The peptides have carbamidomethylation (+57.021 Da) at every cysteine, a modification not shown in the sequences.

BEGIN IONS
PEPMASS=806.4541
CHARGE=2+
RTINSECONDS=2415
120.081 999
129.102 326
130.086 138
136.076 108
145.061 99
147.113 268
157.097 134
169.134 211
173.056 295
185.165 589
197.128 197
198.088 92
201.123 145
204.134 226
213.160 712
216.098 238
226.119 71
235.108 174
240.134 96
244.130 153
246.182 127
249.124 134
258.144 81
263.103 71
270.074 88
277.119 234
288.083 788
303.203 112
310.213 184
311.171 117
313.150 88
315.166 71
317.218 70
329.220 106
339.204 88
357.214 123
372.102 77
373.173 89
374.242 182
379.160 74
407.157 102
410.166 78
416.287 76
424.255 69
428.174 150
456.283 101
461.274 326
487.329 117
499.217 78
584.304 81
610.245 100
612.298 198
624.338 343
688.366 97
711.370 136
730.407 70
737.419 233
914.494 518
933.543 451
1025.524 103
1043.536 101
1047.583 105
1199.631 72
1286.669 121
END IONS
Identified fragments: 213.160 -> b2, 185.165 -> a2, 914.494 -> y10, 129.102 -> y1-H2O, 147.113 -> y1, 216.098 -> internal SGA, 204.134 -> y2, 244.130 -> internal SGV, 130.086 -> y1-NH3, 357.214 -> internal LSGV, 1286.669 -> y14, 487.329 -> y5, 303.203 -> y3, 1025.524 -> y11-H2O, 1043.536 -> y11, 240.134 -> internal LSG-H2O, 198.088 -> internal SGA-H2O, 373.173 -> internal SGVE, 313.150 -> internal PSGA, 258.144 -> internal LSG, 499.217 -> internal PSGADA, 416.287 -> y4, 1199.631 -> y13, 226.119 -> internal SGV-H2O, 730.407 -> y8
Candidate peptides:
  VLLSGVEPSGADALVGK (0.99)
Calculated mass: 1610.8879 Da | Share of listed intensity explained: 39% | Cleavages seen: 11 of 16 | Protein's organism: Felis catus | Order not shown by the fragments: V1-L2, G5-V6, P8-S9, G10-D12

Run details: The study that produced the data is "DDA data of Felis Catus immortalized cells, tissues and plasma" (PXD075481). Source organism: Felis catus. Resource study building a PeptideAtlas of the domestic cat proteome from immortalized feline cell lines, several tissues and serum using DDA proteomics. Tissues come from a single healthy cat, acquired as technical replicate runs; the aim is identification coverage, not comparison between groups. Sample details: material: brain tissue; health: healthy. Protease: trypsin. The spectra come from Q Exactive HF, and fragmentation was by HCD.